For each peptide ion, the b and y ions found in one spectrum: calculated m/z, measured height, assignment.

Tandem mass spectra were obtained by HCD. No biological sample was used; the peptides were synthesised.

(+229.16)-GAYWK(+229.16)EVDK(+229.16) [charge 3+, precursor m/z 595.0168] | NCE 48
BEGIN PEAKS
287.192 = 559 = b1,
358.229 = 919 = b2,
376.276 = 999 = y1,
491.303 = 240 = y2,
521.292 = 719 = b3,
532.818 = 40 = b5^2,
590.371 = 170 = y3,
597.340 = 50 = b6^2,
631.879 = 20 = y6^2,
707.371 = 160 = b4,
713.411 = 20 = y7^2,
719.414 = 140 = y4
END PEAKS

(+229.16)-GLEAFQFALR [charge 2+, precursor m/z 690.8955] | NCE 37
BEGIN PEAKS
175.119 = 999 = y1,
287.192 = 310 = b1,
288.203 = 90 = y2,
359.240 = 90 = y3,
400.276 = 220 = b2,
506.309 = 90 = y4,
529.318 = 519 = b3,
547.803 = 10 = y9^2,
600.355 = 889 = b4,
634.367 = 80 = y5,
747.424 = 599 = b5,
781.436 = 120 = y6,
852.473 = 390 = y7,
875.482 = 859 = b6,
981.515 = 200 = y8,
1022.551 = 290 = b7,
1093.588 = 290 = b8,
1094.599 = 300 = y9
END PEAKS

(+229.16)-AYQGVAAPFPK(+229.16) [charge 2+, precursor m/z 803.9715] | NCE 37
BEGIN PEAKS
301.207 = 260 = b1,
376.276 = 120 = y1,
464.271 = 200 = b2,
473.328 = 999 = y2,
592.329 = 180 = b3,
620.397 = 70 = y3,
649.351 = 270 = b4,
717.450 = 490 = y4,
748.419 = 320 = b5,
788.487 = 140 = y5,
819.456 = 430 = b6,
859.524 = 110 = y6,
890.493 = 410 = b7,
958.592 = 20 = y7,
987.546 = 20 = b8,
1015.614 = 60 = y8,
1134.615 = 80 = b9,
1143.672 = 20 = y9,
1306.736 = 30 = y10
END PEAKS

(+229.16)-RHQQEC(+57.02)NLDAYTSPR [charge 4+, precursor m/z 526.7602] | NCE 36
BEGIN PEAKS
175.119 = 230 = y1,
272.172 = 110 = y2,
303.502 = 40 = b5^3,
356.845 = 30 = b6^3,
359.204 = 150 = y3,
386.271 = 50 = b1,
390.227 = 60 = b4^2,
394.859 = 20 = b7^3,
454.749 = 200 = b5^2,
460.251 = 609 = y4,
534.764 = 160 = b6^2,
591.785 = 999 = b7^2,
623.315 = 280 = y5,
648.327 = 110 = b8^2,
694.352 = 260 = y6,
705.841 = 589 = b9^2,
741.359 = 130 = b10^2,
779.447 = 30 = b4,
809.379 = 240 = y7
END PEAKS

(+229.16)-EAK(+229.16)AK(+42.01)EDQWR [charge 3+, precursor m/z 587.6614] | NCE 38
BEGIN PEAKS
175.119 = 509 = y1,
359.213 = 230 = b1,
361.198 = 100 = y2,
394.258 = 80 = b3^2,
429.776 = 110 = b4^2,
489.257 = 809 = y3,
514.829 = 230 = b5^2,
579.350 = 210 = b6^2,
604.284 = 130 = y4,
636.864 = 999 = b7^2,
666.367 = 30 = y8^2,
700.893 = 260 = b8^2,
701.886 = 290 = y9^2,
733.326 = 50 = y5,
903.432 = 40 = y6,
974.469 = 70 = y7
END PEAKS

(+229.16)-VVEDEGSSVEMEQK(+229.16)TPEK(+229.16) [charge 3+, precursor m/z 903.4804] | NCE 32
BEGIN PEAKS
329.239 = 681 = b1,
376.276 = 454 = y1,
428.307 = 318 = b2,
530.842 = 182 = y5^2,
557.350 = 227 = b3,
594.871 = 500 = y6^2,
602.371 = 999 = y3,
659.393 = 272 = y7^2,
672.377 = 545 = b4,
703.419 = 500 = y4,
724.913 = 500 = y8^2,
789.434 = 227 = y9^2,
801.419 = 227 = b5,
838.968 = 136 = y10^2,
858.441 = 91 = b6,
882.484 = 227 = y11^2,
926.000 = 91 = y12^2,
945.473 = 136 = b7,
954.511 = 318 = y13^2,
1003.511 = 636 = b14^2,
1019.032 = 681 = y14^2,
1032.505 = 227 = b8,
1054.035 = 545 = b15^2,
1060.677 = 136 = y5,
1076.546 = 272 = y15^2,
1131.573 = 136 = b9,
1141.067 = 409 = y16^2,
1167.083 = 272 = b17^2,
1188.735 = 45 = y6,
1190.601 = 818 = y17^2,
1260.616 = 227 = b10,
1317.778 = 91 = y7,
1391.656 = 91 = b11,
1448.818 = 91 = y8,
1520.699 = 182 = b12,
1577.861 = 91 = y9
END PEAKS

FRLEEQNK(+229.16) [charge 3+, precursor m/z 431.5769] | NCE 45
BEGIN PEAKS
304.177 = 999 = b2,
376.276 = 940 = y1,
417.261 = 157 = b3,
490.319 = 392 = y2,
546.303 = 431 = b4,
618.377 = 20 = y3,
675.346 = 137 = b5
END PEAKS

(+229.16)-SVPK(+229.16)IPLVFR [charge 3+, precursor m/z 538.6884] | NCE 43
BEGIN PEAKS
175.119 = 999 = y1,
317.202 = 579 = b1,
322.187 = 100 = y2,
416.271 = 539 = b2,
435.794 = 949 = b4^2,
492.336 = 829 = b5^2,
534.340 = 90 = y4,
597.405 = 789 = b7^2,
599.897 = 699 = y8^2,
631.393 = 719 = y5,
646.939 = 260 = b8^2,
649.432 = 230 = y9^2,
720.473 = 190 = b9^2,
744.477 = 110 = y6,
1198.787 = 200 = y8
END PEAKS

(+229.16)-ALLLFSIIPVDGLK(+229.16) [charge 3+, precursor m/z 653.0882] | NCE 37
BEGIN PEAKS
301.207 = 40 = b1,
376.276 = 609 = y1,
414.291 = 80 = b2,
429.268 = 230 = y6^2,
485.810 = 40 = y7^2,
489.360 = 150 = y2,
527.375 = 330 = b3,
546.381 = 390 = y3,
640.460 = 500 = b4,
661.408 = 360 = y4,
760.477 = 110 = y5,
787.528 = 200 = b5,
857.529 = 999 = y6,
874.560 = 490 = b6,
987.644 = 100 = b7,
1100.728 = 50 = b8
END PEAKS

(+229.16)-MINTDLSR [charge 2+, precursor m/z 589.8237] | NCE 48
BEGIN PEAKS
175.119 = 999 = y1,
262.151 = 180 = y2,
361.211 = 819 = b1,
375.235 = 859 = y3,
474.295 = 340 = b2,
490.262 = 60 = y4,
588.338 = 240 = b3,
591.310 = 30 = y5,
689.385 = 50 = b4,
705.353 = 40 = y6,
804.412 = 300 = b5,
818.437 = 40 = y7
END PEAKS

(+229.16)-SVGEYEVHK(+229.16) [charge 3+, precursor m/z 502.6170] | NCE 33
BEGIN PEAKS
257.171 = 999 = y2^2,
306.705 = 300 = y3^2,
317.202 = 30 = b1,
371.226 = 40 = y4^2,
376.276 = 709 = y1,
416.271 = 40 = b2,
452.758 = 100 = y5^2,
473.292 = 70 = b3,
513.335 = 829 = y2,
545.790 = 10 = y7^2,
565.788 = 60 = b8^2,
602.335 = 519 = b4,
612.403 = 170 = y3,
741.446 = 40 = y4,
765.398 = 240 = b5,
894.441 = 490 = b6,
993.509 = 170 = b7
END PEAKS